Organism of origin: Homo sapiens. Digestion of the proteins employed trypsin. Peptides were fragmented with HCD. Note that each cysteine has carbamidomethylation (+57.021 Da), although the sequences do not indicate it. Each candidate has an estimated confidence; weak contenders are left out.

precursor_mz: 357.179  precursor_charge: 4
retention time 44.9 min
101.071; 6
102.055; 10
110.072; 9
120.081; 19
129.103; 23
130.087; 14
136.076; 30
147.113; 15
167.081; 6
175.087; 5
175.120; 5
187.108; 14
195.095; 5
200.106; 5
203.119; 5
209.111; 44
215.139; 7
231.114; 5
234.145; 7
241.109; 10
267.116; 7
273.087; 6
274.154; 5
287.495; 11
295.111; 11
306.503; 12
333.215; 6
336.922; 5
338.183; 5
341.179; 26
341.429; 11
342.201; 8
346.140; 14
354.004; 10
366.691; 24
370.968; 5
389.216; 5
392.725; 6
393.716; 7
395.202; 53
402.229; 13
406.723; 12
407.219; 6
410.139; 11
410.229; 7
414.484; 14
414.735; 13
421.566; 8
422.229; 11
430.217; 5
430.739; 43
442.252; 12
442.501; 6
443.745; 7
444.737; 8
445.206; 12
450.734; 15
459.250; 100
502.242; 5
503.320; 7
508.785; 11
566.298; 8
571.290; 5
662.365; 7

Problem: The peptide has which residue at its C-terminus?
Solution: K, lysine.

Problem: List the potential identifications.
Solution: M(ox)FDVGGQRSERK 99%

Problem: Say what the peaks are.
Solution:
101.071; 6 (imm. Q)
102.055; 10 (imm. E)
110.072; 9 (?)
120.081; 19 (imm. F)
129.103; 23 (y1-18)
130.087; 14 (y1-17)
136.076; 30 (?)
147.113; 15 (y1)
167.081; 6 (?)
175.087; 5 (?)
175.120; 5 (?)
187.108; 14 (?)
195.095; 5 (?)
200.106; 5 (?)
203.119; 5 (?)
209.111; 44 (?)
215.139; 7 (?)
231.114; 5 (b2-64)
234.145; 7 (?)
241.109; 10 (?)
267.116; 7 (a2)
273.087; 6 (?)
274.154; 5 (?)
287.495; 11 (y7(3+))
295.111; 11 (b2)
306.503; 12 (y8(3+))
333.215; 6 (?)
336.922; 5 (?)
338.183; 5 (?)
341.179; 26 (prec-64(4+))
341.429; 11 (prec-64(4+) iso1)
342.201; 8 (?)
346.140; 14 (b3-64)
354.004; 10 (?)
366.691; 24 (?)
370.968; 5 (?)
389.216; 5 (?)
392.725; 6 (?)
393.716; 7 (y6-17(2+))
395.202; 53 (?)
402.229; 13 (y6(2+))
406.723; 12 (?)
407.219; 6 (?)
410.139; 11 (b3)
410.229; 7 (?)
414.484; 14 (?)
414.735; 13 (?)
421.566; 8 (?)
422.229; 11 (y7-17(2+))
430.217; 5 (?)
430.739; 43 (y7(2+))
442.252; 12 (?)
442.501; 6 (?)
443.745; 7 (?)
444.737; 8 (?)
445.206; 12 (b8-18(2+))
450.734; 15 (y8-17(2+))
459.250; 100 (y8(2+))
502.242; 5 (?)
503.320; 7 (?)
508.785; 11 (y9(2+))
566.298; 8 (y10(2+))
571.290; 5 (?)
662.365; 7 (?)

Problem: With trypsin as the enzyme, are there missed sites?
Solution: The missed-cleavage count is 2, with no cut after R8 and R11.

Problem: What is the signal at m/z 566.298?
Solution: m/z 566.298 = y10(2+); the last 10 residues (DVGGQRSERK), charge 2+.

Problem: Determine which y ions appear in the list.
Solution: y1, y6, y7, y8, y9 and y10.

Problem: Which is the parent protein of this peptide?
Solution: Guanine nucleotide-binding protein G(i) subunit alpha-3 (GNAI3, P08754), residues 198 to 209 (other genes whose proteins hold it: 5).